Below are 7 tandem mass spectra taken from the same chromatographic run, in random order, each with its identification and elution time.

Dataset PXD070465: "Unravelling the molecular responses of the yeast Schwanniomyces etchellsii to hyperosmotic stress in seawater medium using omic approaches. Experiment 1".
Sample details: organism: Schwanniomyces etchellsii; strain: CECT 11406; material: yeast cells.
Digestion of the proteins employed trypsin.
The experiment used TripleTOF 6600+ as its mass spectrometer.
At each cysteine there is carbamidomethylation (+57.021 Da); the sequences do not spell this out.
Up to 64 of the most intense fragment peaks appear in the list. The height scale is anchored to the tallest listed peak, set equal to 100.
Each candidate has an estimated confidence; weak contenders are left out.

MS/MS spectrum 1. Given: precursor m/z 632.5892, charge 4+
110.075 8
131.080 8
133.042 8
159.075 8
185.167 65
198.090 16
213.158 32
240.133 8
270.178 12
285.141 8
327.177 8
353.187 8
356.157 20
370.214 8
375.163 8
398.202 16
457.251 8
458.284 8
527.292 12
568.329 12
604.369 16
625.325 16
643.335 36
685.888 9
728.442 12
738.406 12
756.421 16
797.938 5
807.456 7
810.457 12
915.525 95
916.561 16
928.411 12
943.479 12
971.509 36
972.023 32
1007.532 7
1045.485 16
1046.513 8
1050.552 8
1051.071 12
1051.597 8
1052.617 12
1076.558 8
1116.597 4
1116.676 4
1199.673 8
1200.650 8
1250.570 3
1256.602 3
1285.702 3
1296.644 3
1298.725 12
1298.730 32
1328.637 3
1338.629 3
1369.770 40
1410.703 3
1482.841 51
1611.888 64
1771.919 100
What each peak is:
604.37,y5+
915.53,y8+
1199.67,y10+
1298.73,y11+
1369.77,y12+
457.25,y12+++
1482.84,y13+
1611.89,y14+
1771.92,y15+
971.51,y17++
1050.55,y19++
213.16,b2+
270.18,b3+
643.34,b8+
756.42,b9+
1045.49,b11+
797.94,y14-NH3++
625.33,b8-H2O+
738.41,b9-H2O+
185.17,a2+
131.08,int(SA-CO)
159.08,int(SA)
133.04,immonium C(cam)
Top candidate: VLGSASAGICEIAVFHPVDTISKR
Estimated confidence: 99%
Retention time: 25.9 min

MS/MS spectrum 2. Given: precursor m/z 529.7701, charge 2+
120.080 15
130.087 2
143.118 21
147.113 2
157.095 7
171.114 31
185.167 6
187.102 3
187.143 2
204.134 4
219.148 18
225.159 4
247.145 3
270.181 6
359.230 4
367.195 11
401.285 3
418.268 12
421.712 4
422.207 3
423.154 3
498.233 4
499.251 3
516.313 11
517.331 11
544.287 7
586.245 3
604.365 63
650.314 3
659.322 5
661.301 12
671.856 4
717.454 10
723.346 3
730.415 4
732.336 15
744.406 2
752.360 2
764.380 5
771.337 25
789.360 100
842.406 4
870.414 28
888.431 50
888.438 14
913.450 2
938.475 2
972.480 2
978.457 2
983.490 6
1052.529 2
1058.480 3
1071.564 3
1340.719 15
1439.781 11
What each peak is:
147.11,y1+
204.13,y2+
367.20,y3+
498.23,y4+
661.30,y5+
732.34,y6+
789.36,y7+
888.43,y8+
171.11,b2+
270.18,b3+
130.09,y1-NH3+
143.12,a2+
157.10,int(VG)
Top candidate: GLVGAYMYGK
Estimated confidence: 99%
Retention time: 19.1 min

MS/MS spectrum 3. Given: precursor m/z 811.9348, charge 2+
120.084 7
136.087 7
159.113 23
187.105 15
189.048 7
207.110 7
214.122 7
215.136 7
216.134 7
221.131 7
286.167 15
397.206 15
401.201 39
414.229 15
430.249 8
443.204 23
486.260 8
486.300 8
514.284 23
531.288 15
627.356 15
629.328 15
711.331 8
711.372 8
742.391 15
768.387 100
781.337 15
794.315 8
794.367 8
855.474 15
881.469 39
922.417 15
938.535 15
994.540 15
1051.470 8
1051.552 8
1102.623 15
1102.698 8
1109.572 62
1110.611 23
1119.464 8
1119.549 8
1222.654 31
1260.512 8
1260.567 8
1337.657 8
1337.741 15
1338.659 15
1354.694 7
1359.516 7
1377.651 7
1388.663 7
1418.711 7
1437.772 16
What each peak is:
711.37,y6+
768.39,y7+
881.47,y8+
994.54,y9+
1109.57,y10+
1222.65,y11+
1337.66,y12+
187.11,b2+
401.20,b4+
514.28,b5+
742.39,b7+
855.47,b8+
1377.65,b13+
159.11,a2+
Top candidate: SVVDIDLLGSYNTVK
Estimated confidence: 99%
Retention time: 29.4 min

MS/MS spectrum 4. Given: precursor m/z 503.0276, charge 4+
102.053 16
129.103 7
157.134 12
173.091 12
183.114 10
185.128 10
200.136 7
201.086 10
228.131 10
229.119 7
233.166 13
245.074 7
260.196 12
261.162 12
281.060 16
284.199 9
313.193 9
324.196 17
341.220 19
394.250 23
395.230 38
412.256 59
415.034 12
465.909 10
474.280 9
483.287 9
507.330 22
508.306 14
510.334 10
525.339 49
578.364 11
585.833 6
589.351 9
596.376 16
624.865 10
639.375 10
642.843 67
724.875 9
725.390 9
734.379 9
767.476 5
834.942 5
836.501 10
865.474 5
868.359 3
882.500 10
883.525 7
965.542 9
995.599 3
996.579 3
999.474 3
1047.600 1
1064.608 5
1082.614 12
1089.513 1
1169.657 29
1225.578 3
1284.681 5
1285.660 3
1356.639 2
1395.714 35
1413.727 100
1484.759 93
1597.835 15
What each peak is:
260.20,y2+
510.33,y4+
639.38,y5+
767.48,y6+
882.50,y7+
995.60,y8+
1082.61,y9+
1169.66,y10+
1284.68,y11+
642.84,y11++
1413.73,y12+
1484.76,y13+
1597.84,y14+
834.94,y15++
228.13,b2+
341.22,b3+
412.26,b4+
525.34,b5+
596.38,b6+
129.10,y1-H2O+
865.47,y7-NH3+
1064.61,y9-H2O+
1395.71,y12-H2O+
734.38,y13-NH3++
324.20,b3-NH3+
394.25,b4-H2O+
395.23,b4-NH3+
507.33,b5-H2O+
508.31,b5-NH3+
578.36,b6-H2O+
1225.58,b12-NH3+
200.14,a2+
157.13,int(LA-CO)
173.09,int(AE-CO)
185.13,int(LA)
201.09,int(AE)
229.12,int(ID)
245.07,int(ED)
284.20,int(VLA)
Top candidate: QVLALAEDSSIDKELHLK
Estimated confidence: 99%
Retention time: 24.4 min

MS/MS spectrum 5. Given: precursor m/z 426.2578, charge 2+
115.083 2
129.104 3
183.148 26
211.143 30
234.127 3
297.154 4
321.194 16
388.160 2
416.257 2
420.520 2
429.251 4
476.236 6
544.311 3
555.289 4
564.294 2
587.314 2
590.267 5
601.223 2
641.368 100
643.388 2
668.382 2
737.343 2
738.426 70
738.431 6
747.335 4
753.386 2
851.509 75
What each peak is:
416.26,y4+
544.31,y5+
641.37,y6+
321.19,y6++
738.43,y7+
211.14,b2+
183.15,a2+
851.51,p+
297.15,int(PQA)
Top candidate: LPPQAVAR
Estimated confidence: 95%
Retention time: 7.6 min

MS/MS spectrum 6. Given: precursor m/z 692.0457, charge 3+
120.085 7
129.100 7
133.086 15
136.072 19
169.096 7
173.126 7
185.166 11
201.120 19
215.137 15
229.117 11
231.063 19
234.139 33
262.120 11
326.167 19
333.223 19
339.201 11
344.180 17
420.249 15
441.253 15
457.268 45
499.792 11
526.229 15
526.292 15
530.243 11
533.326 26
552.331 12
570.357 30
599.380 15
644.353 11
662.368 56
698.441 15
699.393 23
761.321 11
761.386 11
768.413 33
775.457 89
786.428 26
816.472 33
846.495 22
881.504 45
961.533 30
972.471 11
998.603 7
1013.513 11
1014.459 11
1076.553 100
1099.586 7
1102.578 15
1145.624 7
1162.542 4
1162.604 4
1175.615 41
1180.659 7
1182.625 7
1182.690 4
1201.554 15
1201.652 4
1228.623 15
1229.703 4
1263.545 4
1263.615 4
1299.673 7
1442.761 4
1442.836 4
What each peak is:
420.25,y4+
533.33,y5+
662.37,y6+
775.46,y7+
846.50,y8+
961.53,y9+
1076.55,y10+
1175.62,y11+
215.14,b2+
344.18,b3+
457.27,b4+
570.36,b5+
699.39,b6+
786.43,b7+
1228.62,b11+
1299.67,b12+
644.35,y6-H2O+
326.17,b3-H2O+
552.33,b5-H2O+
768.41,b7-H2O+
881.50,b8-H2O+
231.06,int(DD)
Top candidate: ITELIESIVDDALELSVSK
Estimated confidence: 99%
Further peaks fit a co-eluting peptide: VYGAELAGFLDQIVPEILK, charge 3, m/z 692.39; its peaks: y5+ 599.38, y6+ 698.44, b8+ 761.39, y13+ 1442.84
Retention time: 48.1 min

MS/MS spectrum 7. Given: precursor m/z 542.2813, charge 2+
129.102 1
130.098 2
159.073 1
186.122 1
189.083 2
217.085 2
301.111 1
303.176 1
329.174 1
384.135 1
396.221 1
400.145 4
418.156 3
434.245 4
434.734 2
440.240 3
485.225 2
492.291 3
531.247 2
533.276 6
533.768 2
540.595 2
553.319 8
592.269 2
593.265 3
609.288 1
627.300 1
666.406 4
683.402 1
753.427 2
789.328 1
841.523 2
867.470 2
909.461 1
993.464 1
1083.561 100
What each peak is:
303.18,y2+
440.24,y3+
553.32,y4+
666.41,y5+
753.43,y6+
867.47,y7+
434.25,y7++
217.09,b2+
418.16,b4+
531.25,b5+
909.46,b8+
400.15,b4-H2O+
627.30,b6-NH3+
533.28,p-H2O++
533.77,p-NH3++
1083.56,p+
492.29,int(ILHQ)
Top candidate: TDNSILHQR
Estimated confidence: 99%
Retention time: 7.3 min